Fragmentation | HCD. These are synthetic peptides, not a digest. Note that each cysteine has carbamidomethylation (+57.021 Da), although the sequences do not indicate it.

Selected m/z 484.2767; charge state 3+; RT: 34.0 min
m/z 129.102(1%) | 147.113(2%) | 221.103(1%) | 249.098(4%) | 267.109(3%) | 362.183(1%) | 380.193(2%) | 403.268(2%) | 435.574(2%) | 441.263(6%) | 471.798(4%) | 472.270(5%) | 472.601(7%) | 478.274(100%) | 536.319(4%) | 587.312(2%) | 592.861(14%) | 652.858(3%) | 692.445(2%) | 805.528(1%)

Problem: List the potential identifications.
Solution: EHLEHLLRYLK (confident)

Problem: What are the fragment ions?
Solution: y1-18 (129.102) | y1 (147.113) | b2-18 (249.098) | b2 (267.109) | b3-18 (362.183) | b3 (380.193) | y6^2 (403.268) | y10^3 (441.263) | y7^2 (471.798) | precursor-18^3 (478.274) | y8^2 (536.319) | b9-18^2 (587.312) | y9^2 (592.861) | b10^2 (652.858) | y5 (692.445) | y6 (805.528)